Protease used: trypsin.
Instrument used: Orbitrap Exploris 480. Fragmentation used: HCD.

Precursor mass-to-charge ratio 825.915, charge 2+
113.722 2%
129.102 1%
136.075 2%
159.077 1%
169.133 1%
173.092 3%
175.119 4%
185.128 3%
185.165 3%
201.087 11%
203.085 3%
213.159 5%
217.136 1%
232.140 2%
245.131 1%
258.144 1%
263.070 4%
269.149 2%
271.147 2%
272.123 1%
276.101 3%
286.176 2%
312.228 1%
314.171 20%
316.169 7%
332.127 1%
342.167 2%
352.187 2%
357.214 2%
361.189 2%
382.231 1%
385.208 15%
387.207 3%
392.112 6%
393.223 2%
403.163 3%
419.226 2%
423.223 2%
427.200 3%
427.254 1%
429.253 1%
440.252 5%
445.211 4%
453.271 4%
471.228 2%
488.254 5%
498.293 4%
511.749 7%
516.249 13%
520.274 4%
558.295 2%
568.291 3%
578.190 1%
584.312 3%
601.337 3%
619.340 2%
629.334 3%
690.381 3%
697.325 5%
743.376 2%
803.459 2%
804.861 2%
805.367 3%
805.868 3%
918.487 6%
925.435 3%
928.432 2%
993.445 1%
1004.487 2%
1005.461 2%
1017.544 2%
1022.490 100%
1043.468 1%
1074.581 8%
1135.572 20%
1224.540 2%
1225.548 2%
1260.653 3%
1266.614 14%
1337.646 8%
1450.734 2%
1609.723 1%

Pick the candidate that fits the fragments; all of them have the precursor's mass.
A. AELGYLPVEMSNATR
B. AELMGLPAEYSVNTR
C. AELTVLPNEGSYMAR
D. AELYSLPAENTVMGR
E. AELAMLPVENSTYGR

The answer is E.

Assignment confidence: high
Ions assigned:
136.08 Y immonium
173.09 a2
175.12 y1
185.13 internal-LA
201.09 b2
203.09 internal-AM
217.14 internal-ML-CO
232.14 y2
245.13 internal-ML
286.18 a3
314.17 b3
316.17 internal-LAM
357.21 a4
385.21 b4
429.25 internal-LAML
445.21 internal-ELAM
488.25 a5
511.75 y9 2+
516.25 b5
568.29 y10 2+
601.34 a6
629.33 b6
697.33 y6
925.44 y8
1004.49 y9-H2O
1005.46 y9-NH3
1022.49 y9
1135.57 y10
1266.61 y11
1337.65 y12
1450.73 y13
Apparently also in the isolation window: M(ox)DEWGVDIAVTGSQK (2+), giving b2 263.07, b3 392.11, y4 419.23, y5 520.27, b4 578.19, y6 619.34, y7 690.38, y8 803.46, y9 918.49, y11 1074.58, y12 1260.65